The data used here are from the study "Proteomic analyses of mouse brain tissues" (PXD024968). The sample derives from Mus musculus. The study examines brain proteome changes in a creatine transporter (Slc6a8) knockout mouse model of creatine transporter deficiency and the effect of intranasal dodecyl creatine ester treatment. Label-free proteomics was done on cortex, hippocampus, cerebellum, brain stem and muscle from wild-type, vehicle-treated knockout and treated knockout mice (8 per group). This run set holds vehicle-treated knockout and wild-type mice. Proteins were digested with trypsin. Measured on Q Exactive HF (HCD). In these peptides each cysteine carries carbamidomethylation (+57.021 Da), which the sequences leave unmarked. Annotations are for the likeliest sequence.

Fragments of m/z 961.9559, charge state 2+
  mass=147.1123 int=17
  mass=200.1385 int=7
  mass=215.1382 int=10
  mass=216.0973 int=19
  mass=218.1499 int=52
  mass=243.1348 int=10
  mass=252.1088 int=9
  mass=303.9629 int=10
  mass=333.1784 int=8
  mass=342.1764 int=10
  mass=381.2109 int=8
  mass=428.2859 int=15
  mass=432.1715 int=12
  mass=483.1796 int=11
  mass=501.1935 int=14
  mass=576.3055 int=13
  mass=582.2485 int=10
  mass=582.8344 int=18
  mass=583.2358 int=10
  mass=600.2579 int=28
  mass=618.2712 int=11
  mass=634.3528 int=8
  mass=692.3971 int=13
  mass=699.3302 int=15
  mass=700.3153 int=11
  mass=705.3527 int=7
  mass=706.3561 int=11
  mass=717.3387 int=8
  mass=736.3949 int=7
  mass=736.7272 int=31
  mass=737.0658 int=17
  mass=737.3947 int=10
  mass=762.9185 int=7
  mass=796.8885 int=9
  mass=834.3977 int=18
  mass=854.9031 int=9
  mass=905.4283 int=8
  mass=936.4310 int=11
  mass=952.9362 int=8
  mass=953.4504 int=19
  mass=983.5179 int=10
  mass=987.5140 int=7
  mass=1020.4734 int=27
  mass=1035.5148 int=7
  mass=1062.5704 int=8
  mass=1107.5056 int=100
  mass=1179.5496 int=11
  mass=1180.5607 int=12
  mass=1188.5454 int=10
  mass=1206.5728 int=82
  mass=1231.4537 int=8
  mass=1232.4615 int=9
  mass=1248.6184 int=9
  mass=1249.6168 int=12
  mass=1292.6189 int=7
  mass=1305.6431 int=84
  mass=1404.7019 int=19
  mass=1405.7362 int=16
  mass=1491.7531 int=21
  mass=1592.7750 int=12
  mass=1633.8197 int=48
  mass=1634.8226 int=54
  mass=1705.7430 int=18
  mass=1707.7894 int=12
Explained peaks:
147.1123: y1
218.1499: y2
333.1784: y3
576.3055: y5
705.3527: y6
834.3977: y7
1020.4734: y8
1107.5056: y9
1206.5728: y10
1305.6431: y11
1404.7019: y12
1491.7531: y13
1592.7750: y14
796.8885: y14^2+
1707.7894: y15
216.0973: b2
432.1715: b4
618.2712: b6
717.3387: b7
1705.7430: b15
200.1385: y2-18
1188.5454: y10-18
501.1935: b5-18
600.2579: b6-18
699.3302: b7-18
700.3153: b7-17
952.9362: parent-18^2+
953.4504: parent-17^2+
Top hit: NTDTSVVVSWEESRDAK
Conf.: 99%
Competing matches: nothing close
Modified residues: none
Formula: C80H127N23O32
Theoretical neutral mass: 1921.9017 Da
Error: -2.3 ppm
Share of listed intensity explained: 58%
Cleavages seen: 14 of 16
Measured neutral mass: 1921.897 Da